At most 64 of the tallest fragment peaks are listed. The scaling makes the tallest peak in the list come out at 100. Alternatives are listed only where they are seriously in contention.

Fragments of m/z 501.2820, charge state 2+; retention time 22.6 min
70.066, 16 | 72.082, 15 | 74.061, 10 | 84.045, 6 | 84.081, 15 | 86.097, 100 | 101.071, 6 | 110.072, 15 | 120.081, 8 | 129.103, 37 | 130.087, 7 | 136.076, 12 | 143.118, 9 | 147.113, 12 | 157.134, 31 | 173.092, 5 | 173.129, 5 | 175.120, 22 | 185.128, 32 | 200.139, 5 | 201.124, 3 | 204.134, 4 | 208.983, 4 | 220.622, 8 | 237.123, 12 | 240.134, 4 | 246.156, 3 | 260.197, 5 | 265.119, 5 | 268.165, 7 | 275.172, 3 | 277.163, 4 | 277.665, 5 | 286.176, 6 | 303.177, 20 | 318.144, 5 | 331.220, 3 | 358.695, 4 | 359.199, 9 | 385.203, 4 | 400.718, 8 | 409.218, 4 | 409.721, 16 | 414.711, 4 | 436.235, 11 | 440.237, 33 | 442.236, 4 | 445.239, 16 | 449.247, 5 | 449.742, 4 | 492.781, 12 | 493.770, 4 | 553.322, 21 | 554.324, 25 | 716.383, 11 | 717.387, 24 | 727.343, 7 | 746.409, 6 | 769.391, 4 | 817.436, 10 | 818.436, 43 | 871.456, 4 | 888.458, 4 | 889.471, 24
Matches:
* IATYLHGAR: 0.99
Molecular formula: C45H72N14O12
Calculated mass: 1000.5454 Da
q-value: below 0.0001
Neutral mass: 1000.549 Da
Order not shown by the fragments: none
Fragment matches:
  74.061 Imm-T
  86.097 Imm-L/I
  110.072 Imm-H
  136.076 Imm-Y
  157.134 a2+
  173.092 int. AT
  175.120 y1+
  185.128 b2+
  220.622 y4++
  237.123 int. TY-CO
  246.156 y2+
  265.119 int. TY
  268.165 b3-H2O+
  277.163 y5++
  286.176 b3+
  303.177 y3+
  358.695 y6++
  409.218 y7++
  440.237 y4+
  553.322 y5+
  716.383 y6+
  817.436 y7+
  888.458 y8+

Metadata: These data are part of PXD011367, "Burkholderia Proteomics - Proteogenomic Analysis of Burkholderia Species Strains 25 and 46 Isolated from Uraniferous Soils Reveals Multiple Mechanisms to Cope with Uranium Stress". Species of origin: Burkholderia sp. H5.7(2011). The protease here was trypsin. Instrument: Q Exactive.